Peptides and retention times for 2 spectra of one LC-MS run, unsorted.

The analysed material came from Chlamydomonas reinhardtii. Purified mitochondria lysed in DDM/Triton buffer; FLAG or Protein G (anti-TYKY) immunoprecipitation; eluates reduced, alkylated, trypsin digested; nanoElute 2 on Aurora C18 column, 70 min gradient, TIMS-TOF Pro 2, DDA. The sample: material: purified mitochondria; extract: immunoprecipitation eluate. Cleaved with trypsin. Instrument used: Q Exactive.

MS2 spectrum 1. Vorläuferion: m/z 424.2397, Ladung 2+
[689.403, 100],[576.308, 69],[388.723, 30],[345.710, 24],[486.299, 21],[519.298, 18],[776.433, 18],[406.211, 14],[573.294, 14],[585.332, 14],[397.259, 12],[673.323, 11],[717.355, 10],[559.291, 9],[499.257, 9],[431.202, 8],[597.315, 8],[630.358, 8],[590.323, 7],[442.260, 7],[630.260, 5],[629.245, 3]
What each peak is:
- 406.21: y3
- 519.30: y4
- 576.31: y5
- 689.40: y6
- 776.43: y7
- 388.72: y7(2+)
- 442.26: b5
- 559.29: y5-NH3
Peptide call: ASLGLMQK
Estimated probability: 99%
Recorded at 24.0 min

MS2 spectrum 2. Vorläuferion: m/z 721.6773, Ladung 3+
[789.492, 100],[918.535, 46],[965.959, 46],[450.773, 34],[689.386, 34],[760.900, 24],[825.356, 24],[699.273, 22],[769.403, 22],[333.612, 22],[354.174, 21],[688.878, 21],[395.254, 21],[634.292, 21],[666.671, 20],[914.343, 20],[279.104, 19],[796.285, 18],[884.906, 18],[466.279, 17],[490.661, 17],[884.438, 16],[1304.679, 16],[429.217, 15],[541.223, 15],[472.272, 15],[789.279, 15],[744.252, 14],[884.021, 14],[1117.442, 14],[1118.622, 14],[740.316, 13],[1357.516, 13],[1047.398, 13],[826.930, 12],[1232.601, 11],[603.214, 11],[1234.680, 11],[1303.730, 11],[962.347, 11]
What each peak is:
- 466.28: y3
- 789.49: y6
- 395.25: y6(2+)
- 918.54: y7
- 1118.62: y9
- 769.40: y13(2+)
- 826.93: y14(2+)
- 884.44: y15(2+)
- 965.96: y16(2+)
- 789.28: b6
- 450.77: y7-H2O(2+)
- 760.90: y13-NH3(2+)
- 1357.52: b12-NH3
Peptide call: TMYDDYAANAEEPIIYKR
Estimated probability: 99%
Recorded at 42.5 min